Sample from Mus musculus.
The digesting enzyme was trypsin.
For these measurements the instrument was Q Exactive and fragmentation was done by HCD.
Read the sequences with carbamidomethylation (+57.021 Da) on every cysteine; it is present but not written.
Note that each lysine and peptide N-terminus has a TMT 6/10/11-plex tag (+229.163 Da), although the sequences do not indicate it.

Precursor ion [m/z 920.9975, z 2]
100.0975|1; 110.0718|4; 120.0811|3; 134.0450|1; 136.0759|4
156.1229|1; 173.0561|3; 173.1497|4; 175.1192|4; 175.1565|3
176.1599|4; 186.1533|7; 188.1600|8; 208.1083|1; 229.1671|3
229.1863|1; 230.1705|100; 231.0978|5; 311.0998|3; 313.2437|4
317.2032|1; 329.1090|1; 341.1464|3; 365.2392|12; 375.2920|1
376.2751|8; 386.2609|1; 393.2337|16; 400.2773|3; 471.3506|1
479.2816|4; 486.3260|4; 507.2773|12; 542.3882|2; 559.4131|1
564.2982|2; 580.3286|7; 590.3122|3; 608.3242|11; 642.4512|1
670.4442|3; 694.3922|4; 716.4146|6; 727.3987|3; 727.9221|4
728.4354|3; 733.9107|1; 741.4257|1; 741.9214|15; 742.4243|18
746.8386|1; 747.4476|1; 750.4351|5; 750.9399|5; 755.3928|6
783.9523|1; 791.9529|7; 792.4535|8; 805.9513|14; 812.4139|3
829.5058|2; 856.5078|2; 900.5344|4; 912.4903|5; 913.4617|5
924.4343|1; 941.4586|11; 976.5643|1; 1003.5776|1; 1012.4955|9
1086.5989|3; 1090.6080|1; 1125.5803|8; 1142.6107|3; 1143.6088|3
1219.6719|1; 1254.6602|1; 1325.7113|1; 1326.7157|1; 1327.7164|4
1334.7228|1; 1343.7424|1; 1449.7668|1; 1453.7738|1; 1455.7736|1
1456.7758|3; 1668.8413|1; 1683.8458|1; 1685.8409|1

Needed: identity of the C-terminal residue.
D = aspartate.

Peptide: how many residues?
12 residues.

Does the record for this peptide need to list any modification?
No, none to report.

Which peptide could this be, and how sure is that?
YNTFGEALKQPD [very high, 99%]

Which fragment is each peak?
120.0811: imm. F
134.0450: y1
136.0759: imm. Y
230.1705: intact tag
231.0978: y2
341.1464: y3-H2O
365.2392: a1
393.2337: b1
479.2816: a2
507.2773: b2
542.3882: ALK internal
580.3286: a3
590.3122: b3-H2O
608.3242: b3
670.4442: ALKQ internal
716.4146: y4
727.3987: a4
741.9214: b9^2+
742.4243: b9^2+ isotope
755.3928: b4
805.9513: b10^2+
812.4139: b5
829.5058: y5
900.5344: y6
912.4903: p-NH3^2+
913.4617: a6
924.4343: b6-NH3
941.4586: b6
1012.4955: b7
1086.5989: y8
1125.5803: b8
1334.7228: y10

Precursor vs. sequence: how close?
The expected m/z is 920.9959, making the error +1.7 ppm.

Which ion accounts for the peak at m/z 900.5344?
The signal at m/z 900.5344 corresponds to y6, namely the last 6 residues (ALKQPD), charge 1+.

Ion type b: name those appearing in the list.
b1, b2, b3, b4, b5, b6, b7, b8, b9 and b10.

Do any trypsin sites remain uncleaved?
Yes, 1; the enzyme did not cut after K9.